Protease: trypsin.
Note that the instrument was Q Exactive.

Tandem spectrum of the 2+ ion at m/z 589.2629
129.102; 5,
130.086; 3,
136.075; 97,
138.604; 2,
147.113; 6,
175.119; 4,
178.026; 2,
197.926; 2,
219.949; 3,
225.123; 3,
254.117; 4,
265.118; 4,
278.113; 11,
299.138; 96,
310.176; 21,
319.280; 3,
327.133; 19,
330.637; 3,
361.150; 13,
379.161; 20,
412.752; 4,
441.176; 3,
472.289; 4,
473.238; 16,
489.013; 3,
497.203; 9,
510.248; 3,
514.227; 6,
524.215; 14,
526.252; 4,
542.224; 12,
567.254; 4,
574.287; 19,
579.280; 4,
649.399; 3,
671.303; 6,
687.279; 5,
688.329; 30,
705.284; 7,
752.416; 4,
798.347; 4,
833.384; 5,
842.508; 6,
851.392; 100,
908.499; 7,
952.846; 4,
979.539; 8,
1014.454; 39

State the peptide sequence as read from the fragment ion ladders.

Taking the precursor at m/z 589.2629 with its charge of 2+, we get a neutral mass of 1176.511 Da.

The y series goes from the C-terminus, and its starting value is water plus a proton (19.018):
y1 147.113: +128.095 = K
y2 310.176: +163.063 = Y
y3 473.238: +163.062 = Y
y4 574.287: +101.049 = T
y5 688.329: +114.042 = N
y6 851.392: +163.063 = Y
y7 1014.454: +163.062 = Y
Going from the last y ion to the whole peptide (MH+): 163.06 = Y

b ions, from the N-terminus, starting at a proton (1.007):
b2 327.133: +326.126 = a mass that would fit Y + Y
b? 705.284: +378.151 = a gap (residues unknown)
Last b -> MH+ - H2O (whole peptide): 454.22 = a gap (residues unknown)

Calculated mass 1176.513 Da; matched peptide YYYNTYYK.

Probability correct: 99%
Marked peaks: 129.102 [y1-H2O] | 130.086 [y1-NH3] | 136.075 [immonium Y] | 147.113 [y1] | 265.118 [internal-TY] | 278.113 [internal-YN] | 299.138 [a2] | 310.176 [y2] | 327.133 [b2] | 361.150 [internal-YNT-H2O] | 379.161 [internal-YNT] | 441.176 [internal-YYN] | 473.238 [y3] | 542.224 [internal-YYNT] | 574.287 [y4] | 671.303 [y5-NH3] | 687.279 [b5-H2O] | 688.329 [y5] | 705.284 [b5] | 833.384 [y6-H2O] | 851.392 [y6] | 1014.454 [y7]